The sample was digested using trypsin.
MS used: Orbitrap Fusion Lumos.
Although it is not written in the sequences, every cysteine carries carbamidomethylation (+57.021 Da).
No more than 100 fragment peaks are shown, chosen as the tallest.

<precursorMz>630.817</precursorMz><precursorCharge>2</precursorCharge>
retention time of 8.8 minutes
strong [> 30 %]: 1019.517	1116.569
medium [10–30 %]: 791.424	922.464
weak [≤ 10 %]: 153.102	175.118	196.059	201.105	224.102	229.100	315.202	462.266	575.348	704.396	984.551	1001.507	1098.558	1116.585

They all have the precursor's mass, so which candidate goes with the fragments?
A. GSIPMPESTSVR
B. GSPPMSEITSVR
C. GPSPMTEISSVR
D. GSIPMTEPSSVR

B, that is, GSPPMSEITSVR. Series b and y, matched ions: 3 for A, 8 for B, 4 for C and 2 for D.

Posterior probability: 0.99
Interpreted peaks:
y1 175.118
int(PM-CO) 201.105
b3-H2O 224.102
int(PM) 229.100
y4 462.266
y5 575.348
y6 704.396
y7 791.424
y8 922.464
y9-H2O 1001.507
y9 1019.517
y10-H2O 1098.558
y10 1116.569